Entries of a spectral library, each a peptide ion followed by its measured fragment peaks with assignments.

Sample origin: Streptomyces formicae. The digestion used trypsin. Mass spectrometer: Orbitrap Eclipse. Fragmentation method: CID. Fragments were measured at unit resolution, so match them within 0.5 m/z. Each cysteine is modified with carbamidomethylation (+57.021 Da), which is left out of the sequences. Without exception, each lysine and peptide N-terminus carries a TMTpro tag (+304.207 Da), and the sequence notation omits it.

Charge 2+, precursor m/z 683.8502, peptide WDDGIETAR
347.24:12% = y3
429.06:4%
451.33:9%
452.24:3%
463.27:4% = a1
491.32:6% = b1
552.15:8%
565.37:6%
567.80:3%
583.99:3%
587.73:3%
606.28:42% = b2
624.38:5%
627.25:5%
631.38:5%
634.15:4%
640.20:4%
646.34:100% = y6
647.32:11% = y6 isotope
648.37:7%
648.83:11%
653.10:5%
657.01:4%
657.40:8%
661.85:10%
662.36:4%
663.05:14%
665.90:5%
666.29:7%
672.23:4%
674.93:32% = precursor-H2O²⁺
721.36:81% = b3
722.37:9% = b3 isotope
761.40:46% = y7
761.96:5%
762.42:4%
778.35:5% = b4
786.59:4%
802.31:3%
859.04:5%
874.94:3%
876.38:10% = y8
891.48:15% = b5
1020.56:25% = b6
1121.49:7% = b7
1134.56:6%
1135.47:3%
1137.48:9%
1174.50:4% = b8-H2O
1189.50:4%
1191.58:3%
1192.54:14% = b8
1194.41:4%
1205.46:7%
1206.52:34%
1207.52:23%
1208.51:19%
1209.14:5%
1209.56:38%
1210.58:31%
1211.57:29%
1212.53:40%
1213.55:3%
1237.63:3%
Conf.: very strong

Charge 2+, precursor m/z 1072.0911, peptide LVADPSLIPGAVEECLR
418.27:8% = b1
419.35:2% = b1 isotope
517.36:7% = b2
577.23:2% = y4
588.41:3% = b3
703.01:1%
703.45:50% = b4
704.43:28% = b4 isotope
705.46:1%
706.36:2% = y5
873.84:1%
887.44:2%
888.50:2%
959.51:10%
982.64:2%
1000.59:6% = b7
1001.54:6%
1030.47:21% = y9
1031.46:27%
1032.37:5%
1037.55:5%
1042.34:2%
1046.53:2%
1047.95:2%
1048.41:7%
1054.44:2%
1113.68:14% = b8
1114.67:15%
1115.43:2%
1143.45:3% = y10
1144.51:5%
1145.47:1%
1209.39:1%
1254.12:1%
1257.60:1%
1289.10:2%
1289.67:2%
1344.66:1%
1405.21:4%
1405.70:2%
1423.67:1%
1440.68:37% = y13
1441.20:2%
1441.72:100%
1442.71:26%
1443.42:2%
1555.71:3% = y14
1556.75:9%
1557.83:2%
1626.71:2% = y15
1627.75:10%
1628.71:3%
1725.83:2%
1726.78:8%
1727.64:1%
1727.95:2%
1983.93:2%
1984.84:2%
1985.92:2%
1986.91:5%
1987.70:2%
1988.13:3%
1988.86:2%
1989.97:3%
Conf.: very strong

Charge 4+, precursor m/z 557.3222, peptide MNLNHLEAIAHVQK
339.70:23%
408.20:11% = a1 or y4²⁺
435.30:8%
443.73:32%
444.26:9%
449.17:11%
451.30:43% = y1
452.21:11% = y1 isotope
457.75:80% = b5²⁺
458.28:28%
465.77:19%
474.68:16%
484.12:70% = y10³⁺
498.77:10%
504.67:44%
505.42:16%
511.12:22%
511.45:19%
514.27:40% = b6²⁺
514.79:19%
516.88:61%
517.30:94%
522.15:17%
535.77:19% = y7²⁺
536.39:17%
544.53:15%
548.75:56%
549.36:13%
550.26:35% = b2
562.29:18% = y2-NH3
578.75:15% = b7²⁺
579.40:84% = y2
580.42:17% = y2 isotope
592.72:34%
600.31:100% = y8²⁺
600.89:57%
601.50:12%
656.92:89% = y9²⁺
657.50:56%
670.78:16%
671.32:15%
675.41:10%
678.41:28% = y3
683.92:17%
684.53:12%
684.99:10%
685.75:11%
689.33:16%
689.76:30%
690.31:30%
690.84:38%
691.36:23%
691.94:21%
697.82:12%
706.43:45% = b10²⁺
706.89:28%
707.41:16%
725.38:23% = y10²⁺
725.74:10%
774.87:24% = b11²⁺
775.31:16%
775.75:10%
777.38:42% = b4
778.32:12% = b4 isotope
Conf.: very strong

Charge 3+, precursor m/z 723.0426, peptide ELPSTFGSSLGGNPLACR
335.13:5% = y2
406.15:7% = y3
434.33:3% = b1
481.22:3%
481.72:3%
490.29:3%
518.77:12% = b7²⁺
519.27:5%
547.33:10% = b2
548.34:6%
553.34:4%
553.94:4%
562.31:7%
562.75:5%
587.81:10%
588.32:14%
596.74:10% = b9-H2O²⁺
597.33:13%
605.77:3%
606.33:7%
616.35:22% = y5
617.34:10% = y5 isotope
631.62:4%
644.67:10%
653.38:34% = b10-H2O²⁺
653.98:50%
662.24:6%
662.83:9% = b10²⁺
663.34:3%
681.79:6%
682.35:4%
688.66:3%
690.77:20% = b11²⁺
691.41:28%
692.00:6%
697.05:100%
698.06:3%
702.63:4%
705.38:16%
706.18:4%
711.41:34%
712.08:5%
714.41:5%
730.30:3% = y6
731.37:5% = b4
776.37:6% = b13²⁺
776.80:7%
787.39:26% = y7
788.40:18%
789.34:3%
814.51:3% = b5-H2O
832.49:6% = b5
844.41:51% = y8
845.43:35% = y8 isotope
846.41:6%
881.43:4% = b15²⁺
881.99:12%
917.52:10%
957.49:6% = y9
958.43:4% = y9 isotope
979.48:5% = b6
980.51:5%
997.43:3%
1192.60:3% = b9-H2O
Conf.: very strong